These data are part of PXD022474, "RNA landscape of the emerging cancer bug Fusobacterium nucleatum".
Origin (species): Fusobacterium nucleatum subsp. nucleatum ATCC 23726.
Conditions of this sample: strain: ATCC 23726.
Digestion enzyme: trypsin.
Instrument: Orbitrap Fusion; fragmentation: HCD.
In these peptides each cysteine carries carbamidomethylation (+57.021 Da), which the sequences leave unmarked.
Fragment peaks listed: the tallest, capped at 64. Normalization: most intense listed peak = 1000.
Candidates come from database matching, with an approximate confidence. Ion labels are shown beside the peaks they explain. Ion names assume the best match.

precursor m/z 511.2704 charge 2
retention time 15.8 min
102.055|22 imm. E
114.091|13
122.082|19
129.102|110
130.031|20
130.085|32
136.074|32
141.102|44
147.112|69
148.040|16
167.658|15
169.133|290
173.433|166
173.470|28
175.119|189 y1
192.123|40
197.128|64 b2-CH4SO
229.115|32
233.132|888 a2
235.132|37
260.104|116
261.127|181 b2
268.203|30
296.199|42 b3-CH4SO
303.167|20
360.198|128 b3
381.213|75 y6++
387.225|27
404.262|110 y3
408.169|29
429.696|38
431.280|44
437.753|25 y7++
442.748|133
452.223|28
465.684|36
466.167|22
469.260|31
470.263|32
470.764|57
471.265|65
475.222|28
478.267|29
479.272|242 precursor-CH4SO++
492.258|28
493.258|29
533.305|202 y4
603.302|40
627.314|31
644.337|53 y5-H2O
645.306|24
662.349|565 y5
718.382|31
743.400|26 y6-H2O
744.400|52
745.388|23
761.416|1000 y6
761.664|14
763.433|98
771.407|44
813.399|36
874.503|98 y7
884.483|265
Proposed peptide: M[+15.9949]IVEETKR [99%]
Monoisotopic mass: 1020.5274 Da | Mass error: -1.1 ppm | Share of listed intensity explained: 62% | Bonds covered: 6 of 7 | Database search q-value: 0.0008 | Protein's organism: Fusobacterium nucleatum